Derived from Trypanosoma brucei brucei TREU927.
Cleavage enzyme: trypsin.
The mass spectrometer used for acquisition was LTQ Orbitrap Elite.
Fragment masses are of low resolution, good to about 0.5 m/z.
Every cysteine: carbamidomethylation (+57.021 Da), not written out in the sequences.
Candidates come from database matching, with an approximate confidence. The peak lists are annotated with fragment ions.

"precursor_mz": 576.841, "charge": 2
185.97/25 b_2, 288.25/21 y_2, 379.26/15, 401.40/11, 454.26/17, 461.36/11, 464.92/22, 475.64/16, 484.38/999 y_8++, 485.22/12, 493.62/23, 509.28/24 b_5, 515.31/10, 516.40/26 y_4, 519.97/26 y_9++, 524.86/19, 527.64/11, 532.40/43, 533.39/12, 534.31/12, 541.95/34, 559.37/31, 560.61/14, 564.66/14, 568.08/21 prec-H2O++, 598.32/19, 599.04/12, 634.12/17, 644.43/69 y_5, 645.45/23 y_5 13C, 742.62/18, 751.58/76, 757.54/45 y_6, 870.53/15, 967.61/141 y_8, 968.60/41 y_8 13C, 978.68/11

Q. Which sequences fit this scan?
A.
  NAPLLQDLIR (99%)